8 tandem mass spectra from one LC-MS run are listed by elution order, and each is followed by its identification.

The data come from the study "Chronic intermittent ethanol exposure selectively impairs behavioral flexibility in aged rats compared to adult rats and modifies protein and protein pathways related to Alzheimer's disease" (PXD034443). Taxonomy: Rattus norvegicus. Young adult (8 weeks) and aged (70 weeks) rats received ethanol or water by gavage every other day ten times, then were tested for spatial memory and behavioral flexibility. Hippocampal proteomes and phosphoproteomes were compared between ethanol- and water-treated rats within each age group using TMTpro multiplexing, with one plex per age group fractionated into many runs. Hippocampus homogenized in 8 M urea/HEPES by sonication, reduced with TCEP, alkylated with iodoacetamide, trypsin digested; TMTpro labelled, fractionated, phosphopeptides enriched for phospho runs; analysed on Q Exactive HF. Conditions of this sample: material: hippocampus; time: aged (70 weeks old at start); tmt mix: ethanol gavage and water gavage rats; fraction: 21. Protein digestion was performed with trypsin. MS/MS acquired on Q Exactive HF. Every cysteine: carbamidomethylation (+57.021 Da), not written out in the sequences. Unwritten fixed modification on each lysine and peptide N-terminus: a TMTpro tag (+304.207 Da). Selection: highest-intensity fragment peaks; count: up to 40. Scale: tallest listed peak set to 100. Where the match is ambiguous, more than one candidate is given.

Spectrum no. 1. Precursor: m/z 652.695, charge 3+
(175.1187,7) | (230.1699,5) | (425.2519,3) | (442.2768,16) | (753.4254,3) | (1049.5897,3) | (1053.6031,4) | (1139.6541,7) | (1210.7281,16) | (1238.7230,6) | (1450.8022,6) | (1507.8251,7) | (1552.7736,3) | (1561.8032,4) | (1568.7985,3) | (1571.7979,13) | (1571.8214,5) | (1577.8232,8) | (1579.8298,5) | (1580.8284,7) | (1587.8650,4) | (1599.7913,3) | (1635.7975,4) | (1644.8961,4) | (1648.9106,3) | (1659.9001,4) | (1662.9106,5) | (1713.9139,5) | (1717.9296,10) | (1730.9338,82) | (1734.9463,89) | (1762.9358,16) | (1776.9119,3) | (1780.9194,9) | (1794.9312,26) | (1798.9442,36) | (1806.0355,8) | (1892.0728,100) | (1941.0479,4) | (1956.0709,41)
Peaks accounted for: 175.12 [y1]; 425.25 [y4-NH3]; 442.28 [y4]; 753.43 [y7-CH4SO]; 1139.65 [b5]; 1210.73 [a6]; 1238.72 [b6]; 1450.80 [b8-CH4SO]; 1507.83 [b9-CH4SO]; 1571.82 [b9]; 1956.07 [precursor]
Proposed sequence: SGKEEVM[Oxidation]EGPLR, probability 90%

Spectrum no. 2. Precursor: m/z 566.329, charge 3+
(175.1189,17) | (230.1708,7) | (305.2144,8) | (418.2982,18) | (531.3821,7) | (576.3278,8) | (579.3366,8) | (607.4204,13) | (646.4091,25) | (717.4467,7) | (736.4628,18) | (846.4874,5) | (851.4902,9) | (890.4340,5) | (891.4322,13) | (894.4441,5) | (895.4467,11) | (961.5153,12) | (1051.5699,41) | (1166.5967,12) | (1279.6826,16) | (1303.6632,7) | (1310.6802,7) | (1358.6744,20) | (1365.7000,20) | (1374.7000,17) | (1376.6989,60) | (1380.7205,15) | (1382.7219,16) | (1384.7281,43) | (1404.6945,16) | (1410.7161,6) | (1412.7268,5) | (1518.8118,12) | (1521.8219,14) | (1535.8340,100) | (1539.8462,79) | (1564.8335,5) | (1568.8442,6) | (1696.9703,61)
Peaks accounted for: 175.12 [y1]; 305.21 [intact tag]; 418.30 [b1]; 531.38 [b2]; 607.42 [y2]; 646.41 [b3]; 717.45 [b4]; 736.46 [y3]; 846.49 [b5]; 851.49 [y4]; 961.52 [b6]; 1051.57 [y6]; 1166.60 [y7]; 1279.68 [y8]; 1696.97 [precursor]
Proposed sequence: LIDAEDEKR, probability 99%

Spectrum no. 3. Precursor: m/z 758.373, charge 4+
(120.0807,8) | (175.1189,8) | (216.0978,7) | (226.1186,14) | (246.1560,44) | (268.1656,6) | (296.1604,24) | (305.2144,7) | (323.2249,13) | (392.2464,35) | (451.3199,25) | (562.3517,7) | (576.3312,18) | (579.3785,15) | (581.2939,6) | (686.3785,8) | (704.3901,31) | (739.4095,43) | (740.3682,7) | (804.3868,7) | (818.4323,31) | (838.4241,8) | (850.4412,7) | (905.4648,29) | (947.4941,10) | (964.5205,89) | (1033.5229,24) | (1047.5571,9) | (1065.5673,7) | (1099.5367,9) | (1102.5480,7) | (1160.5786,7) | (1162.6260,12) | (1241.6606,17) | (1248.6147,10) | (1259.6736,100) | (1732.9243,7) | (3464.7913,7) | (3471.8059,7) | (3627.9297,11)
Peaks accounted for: 120.08 [immonium F]; 216.10 [SQ internal]; 226.12 [PQ internal]; 296.16 [PPT internal]; 305.21 [intact tag]; 392.25 [b1]; 451.32 [y1]; 562.35 [y2-NH3]; 576.33 [b3]; 579.38 [y2]; 686.38 [b4-H2O]; 704.39 [b4]; 739.41 [y3]; 818.43 [b5]; 850.44 [y4-NH3]; 905.46 [b6]; 947.49 [y5-NH3]; 964.52 [y5]; 1033.52 [b7]; 1047.56 [y6-H2O]; 1065.57 [y6]; 1162.63 [y7]; 1241.66 [y8-H2O]; 1248.61 [b9]; 1259.67 [y8]
Proposed sequence: SPSQNSQQSFDSSSPPTPQCQK, probability 99%

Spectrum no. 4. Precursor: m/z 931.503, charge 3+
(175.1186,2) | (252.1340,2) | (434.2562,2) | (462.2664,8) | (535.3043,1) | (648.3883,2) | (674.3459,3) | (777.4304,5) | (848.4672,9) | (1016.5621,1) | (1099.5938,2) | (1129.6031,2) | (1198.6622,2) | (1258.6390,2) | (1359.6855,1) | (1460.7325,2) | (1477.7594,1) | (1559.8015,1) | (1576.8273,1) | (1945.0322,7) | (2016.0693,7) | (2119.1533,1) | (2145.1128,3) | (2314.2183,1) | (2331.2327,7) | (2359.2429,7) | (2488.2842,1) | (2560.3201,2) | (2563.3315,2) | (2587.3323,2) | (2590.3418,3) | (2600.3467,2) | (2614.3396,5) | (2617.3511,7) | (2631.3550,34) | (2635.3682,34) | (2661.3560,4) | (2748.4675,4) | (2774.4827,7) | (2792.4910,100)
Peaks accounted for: 175.12 [y1]; 434.26 [b1]; 462.27 [y4]; 535.30 [b2]; 648.39 [b3]; 674.35 [y6]; 777.43 [b4]; 848.47 [b5]; 1016.56 [b7]; 1099.59 [b8-H2O]; 1129.60 [y22++]; 1198.66 [b9-H2O]; 1258.64 [y12-NH3]; 1359.69 [y13-NH3]; 1460.73 [y14-NH3]; 1477.76 [y14]; 1559.80 [y15-NH3]; 1576.83 [y15]; 1945.03 [y19]; 2016.07 [y20]; 2119.15 [b18]; 2145.11 [y21]; 2314.22 [b20-NH3]; 2331.23 [b20]; 2359.24 [y23]; 2792.49 [precursor]
Proposed sequence: ETLEAPATVVTTGSSLTRPDISSR, probability 90%

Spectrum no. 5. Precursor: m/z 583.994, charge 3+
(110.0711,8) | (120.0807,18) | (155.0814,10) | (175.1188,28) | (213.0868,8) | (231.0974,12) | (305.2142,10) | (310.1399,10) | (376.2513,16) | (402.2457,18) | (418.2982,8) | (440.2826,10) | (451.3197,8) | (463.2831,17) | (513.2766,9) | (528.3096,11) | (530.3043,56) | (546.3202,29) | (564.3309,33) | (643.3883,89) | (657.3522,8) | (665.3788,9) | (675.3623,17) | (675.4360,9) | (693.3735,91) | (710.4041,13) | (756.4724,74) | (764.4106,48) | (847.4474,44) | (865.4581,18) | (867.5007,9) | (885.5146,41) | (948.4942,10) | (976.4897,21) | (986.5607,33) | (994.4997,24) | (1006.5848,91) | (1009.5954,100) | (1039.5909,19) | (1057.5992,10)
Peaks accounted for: 175.12 [y1]; 213.09 [TE-H2O internal]; 231.10 [TE internal]; 305.21 [intact tag]; 376.25 [b1]; 402.25 [y3]; 463.28 [b2]; 513.28 [y4-NH3]; 530.30 [y4]; 546.32 [b3-H2O]; 564.33 [b3]; 643.39 [y5]; 665.38 [a4]; 675.36 [b4-H2O]; 693.37 [b4]; 756.47 [y6]; 764.41 [b5]; 847.45 [b6-H2O]; 865.46 [b6]; 867.50 [y7-H2O]; 885.51 [y7]; 976.49 [b7-H2O]; 986.56 [y8]; 994.50 [b7]; 1039.59 [y9-H2O]; 1057.60 [y9]
Proposed sequence: ASTEATELLQNIR, probability 99%

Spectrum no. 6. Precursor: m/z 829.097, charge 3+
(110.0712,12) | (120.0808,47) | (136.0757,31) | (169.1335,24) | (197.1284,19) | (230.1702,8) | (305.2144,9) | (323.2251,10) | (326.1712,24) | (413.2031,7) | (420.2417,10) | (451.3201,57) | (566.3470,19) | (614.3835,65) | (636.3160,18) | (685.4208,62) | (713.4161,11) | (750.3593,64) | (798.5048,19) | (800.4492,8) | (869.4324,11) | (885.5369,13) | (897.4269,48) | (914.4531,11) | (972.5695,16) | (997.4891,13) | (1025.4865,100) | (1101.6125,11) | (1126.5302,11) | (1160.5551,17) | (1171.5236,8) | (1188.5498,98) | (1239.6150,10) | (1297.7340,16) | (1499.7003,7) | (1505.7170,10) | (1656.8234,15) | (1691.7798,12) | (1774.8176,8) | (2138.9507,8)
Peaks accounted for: 120.08 [immonium F]; 136.08 [immonium Y]; 169.13 [PV-CO internal]; 197.13 [PV internal]; 305.21 [intact tag]; 326.17 [PVE internal]; 413.20 [PVES internal]; 420.24 [b1]; 451.32 [y1]; 614.38 [y2]; 636.32 [b3]; 685.42 [y3]; 750.36 [b4]; 798.50 [y4]; 869.43 [a5]; 885.54 [y5]; 897.43 [b5]; 972.57 [y6]; 997.49 [a6]; 1025.49 [b6]; 1101.61 [y7]; 1160.56 [a7]; 1171.52 [b7-NH3]; 1188.55 [b7]; 1297.73 [y9]
Proposed sequence: DSENFQYPVESSLAYK, probability 99%

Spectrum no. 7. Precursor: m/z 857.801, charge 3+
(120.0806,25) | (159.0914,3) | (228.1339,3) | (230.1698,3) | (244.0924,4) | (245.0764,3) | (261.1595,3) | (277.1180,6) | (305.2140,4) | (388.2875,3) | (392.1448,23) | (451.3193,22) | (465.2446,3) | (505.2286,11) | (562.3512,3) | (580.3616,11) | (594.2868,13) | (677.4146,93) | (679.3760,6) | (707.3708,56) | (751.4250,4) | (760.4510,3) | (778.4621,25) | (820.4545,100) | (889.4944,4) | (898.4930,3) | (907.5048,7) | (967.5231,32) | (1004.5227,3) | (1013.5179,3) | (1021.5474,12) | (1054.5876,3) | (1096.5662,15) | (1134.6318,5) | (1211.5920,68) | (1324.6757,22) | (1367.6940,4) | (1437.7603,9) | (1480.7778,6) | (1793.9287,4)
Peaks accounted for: 120.08 [immonium F]; 228.13 [LN internal]; 244.09 [NE internal]; 245.08 [ED internal]; 261.16 [LF internal]; 277.12 [FE internal]; 305.21 [intact tag]; 392.14 [FED internal]; 451.32 [y1]; 465.24 [b1]; 505.23 [LFED internal]; 562.35 [y2-H2O]; 580.36 [y2]; 594.29 [b2]; 677.41 [y3]; 679.38 [a3]; 707.37 [b3]; 760.45 [y4-H2O]; 778.46 [y4]; 820.45 [b4]; 889.49 [y5-H2O]; 907.50 [y5]; 967.52 [b5]; 1004.52 [y6-NH3]; 1021.55 [y6]; 1096.57 [b6]; 1134.63 [y7]; 1211.59 [b7]; 1324.68 [b8]; 1437.76 [b9]; 1793.93 [b12]
Proposed sequence: CEILFEDLLLNETPEK, probability 99%

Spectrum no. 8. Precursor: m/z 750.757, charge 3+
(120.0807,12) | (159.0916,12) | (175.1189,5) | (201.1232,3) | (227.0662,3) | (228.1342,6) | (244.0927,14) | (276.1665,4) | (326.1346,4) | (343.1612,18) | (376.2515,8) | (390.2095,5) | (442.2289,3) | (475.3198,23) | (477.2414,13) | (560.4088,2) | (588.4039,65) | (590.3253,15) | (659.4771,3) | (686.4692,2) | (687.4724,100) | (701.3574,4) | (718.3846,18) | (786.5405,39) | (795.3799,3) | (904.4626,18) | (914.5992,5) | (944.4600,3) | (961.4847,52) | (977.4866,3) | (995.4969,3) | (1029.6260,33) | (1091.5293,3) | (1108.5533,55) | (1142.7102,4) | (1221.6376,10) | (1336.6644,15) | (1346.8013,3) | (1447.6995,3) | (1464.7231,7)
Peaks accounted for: 120.08 [immonium F]; 159.09 [immonium W]; 175.12 [y1]; 201.12 [LS internal]; 228.13 [VQ internal]; 244.09 [QD internal]; 276.17 [y2]; 343.16 [VQD internal]; 376.25 [b1]; 390.21 [y3]; 442.23 [VVQD internal]; 475.32 [b2]; 477.24 [y4]; 560.41 [a3]; 588.40 [b3]; 590.33 [y5]; 659.48 [a4]; 687.47 [b4]; 701.36 [y6-NH3]; 718.38 [y6]; 786.54 [b5]; 904.46 [y7]; 914.60 [b6]; 944.46 [y8-NH3]; 961.48 [y8]; 1029.63 [b7]; 1091.53 [y9-NH3]; 1108.55 [y9]; 1142.71 [b8]; 1221.64 [y10]; 1336.66 [y11]; 1346.80 [b10]; 1447.70 [y12-NH3]; 1464.72 [y12]
Proposed sequence: AVIVVQDIFGWQLSNTR, probability 99%